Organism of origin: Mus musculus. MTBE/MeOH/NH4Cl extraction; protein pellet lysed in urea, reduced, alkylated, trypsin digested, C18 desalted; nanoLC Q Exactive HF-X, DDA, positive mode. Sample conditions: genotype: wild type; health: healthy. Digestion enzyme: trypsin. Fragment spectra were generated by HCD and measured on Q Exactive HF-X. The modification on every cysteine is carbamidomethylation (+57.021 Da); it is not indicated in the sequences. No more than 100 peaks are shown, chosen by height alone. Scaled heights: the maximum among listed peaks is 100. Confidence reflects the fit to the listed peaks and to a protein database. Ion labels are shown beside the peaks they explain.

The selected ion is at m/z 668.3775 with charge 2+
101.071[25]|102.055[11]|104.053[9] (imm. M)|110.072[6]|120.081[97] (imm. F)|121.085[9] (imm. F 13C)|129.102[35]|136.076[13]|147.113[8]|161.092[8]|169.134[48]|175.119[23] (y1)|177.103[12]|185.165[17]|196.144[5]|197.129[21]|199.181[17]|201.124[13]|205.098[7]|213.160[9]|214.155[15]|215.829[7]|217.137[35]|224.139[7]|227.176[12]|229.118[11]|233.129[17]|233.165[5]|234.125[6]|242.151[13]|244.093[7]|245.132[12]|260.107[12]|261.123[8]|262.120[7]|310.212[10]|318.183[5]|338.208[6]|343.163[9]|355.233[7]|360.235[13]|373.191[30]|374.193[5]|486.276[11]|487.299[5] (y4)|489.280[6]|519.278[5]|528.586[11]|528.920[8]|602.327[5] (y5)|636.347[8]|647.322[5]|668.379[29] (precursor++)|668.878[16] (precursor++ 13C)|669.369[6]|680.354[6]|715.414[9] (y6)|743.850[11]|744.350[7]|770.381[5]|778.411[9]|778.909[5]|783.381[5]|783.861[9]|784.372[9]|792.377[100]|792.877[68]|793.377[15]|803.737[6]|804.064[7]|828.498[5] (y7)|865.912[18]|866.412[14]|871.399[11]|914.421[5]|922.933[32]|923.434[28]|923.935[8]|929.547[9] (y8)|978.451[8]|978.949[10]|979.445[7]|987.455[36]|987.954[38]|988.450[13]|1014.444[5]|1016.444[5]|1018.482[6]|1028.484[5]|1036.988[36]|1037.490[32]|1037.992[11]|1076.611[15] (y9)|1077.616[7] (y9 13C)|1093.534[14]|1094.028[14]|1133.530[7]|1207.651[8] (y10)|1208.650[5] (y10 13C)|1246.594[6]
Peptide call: KMFTLLDVVNR (secure)
Chemical formula: C60H102N16O16S
Calculated mass: 1334.7380 Da
Mass error: +1.8 ppm
Share of listed intensity explained: 17%
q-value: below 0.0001
From protein: Chondroitin sulfate proteoglycan 4 (Cspg4, Q8VHY0)
Location: 493-503
Protein's organism: Mus musculus
Observed mass: 1334.740 Da
Order not shown by the fragments: V8-N10
Probably mixed in: LMQLIVENFPSYRDEAEFEGKR (4+, m/z 668.59): b2 245.13, y3 360.24, b3 373.19, b4 486.28, y4 489.28, y5 636.35